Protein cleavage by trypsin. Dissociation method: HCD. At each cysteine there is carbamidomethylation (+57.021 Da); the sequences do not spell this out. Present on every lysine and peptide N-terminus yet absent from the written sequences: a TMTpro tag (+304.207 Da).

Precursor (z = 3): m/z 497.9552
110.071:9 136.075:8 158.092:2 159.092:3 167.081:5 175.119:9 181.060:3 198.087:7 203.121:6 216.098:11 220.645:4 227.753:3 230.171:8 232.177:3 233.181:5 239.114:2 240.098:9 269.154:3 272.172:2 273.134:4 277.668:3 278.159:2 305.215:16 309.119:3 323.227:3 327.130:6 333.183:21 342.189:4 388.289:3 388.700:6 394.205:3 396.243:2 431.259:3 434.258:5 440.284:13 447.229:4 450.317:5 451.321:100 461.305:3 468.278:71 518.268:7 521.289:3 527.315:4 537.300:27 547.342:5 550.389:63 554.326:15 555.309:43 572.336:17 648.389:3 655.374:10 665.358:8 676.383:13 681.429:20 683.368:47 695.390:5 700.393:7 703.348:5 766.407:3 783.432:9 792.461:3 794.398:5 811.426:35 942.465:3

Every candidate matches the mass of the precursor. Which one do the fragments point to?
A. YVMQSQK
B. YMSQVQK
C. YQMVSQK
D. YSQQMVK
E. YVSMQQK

D

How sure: 0.99
Peaks accounted for:
451.321,y(1)
550.389,y(2)
681.429,y(3)
468.278,b(1)
555.309,b(2)
683.368,b(3)
811.426,b(4)
942.465,b(5)
792.461,y(4)-NH3
537.300,b(2)-H2O
665.358,b(3)-H2O
794.398,b(4)-NH3
440.284,a(1)
527.315,a(2)
655.374,a(3)
783.432,a(4)
198.087,internal SQ-H2O
216.098,internal SQ
136.075,immonium Y
305.215,cleaved tag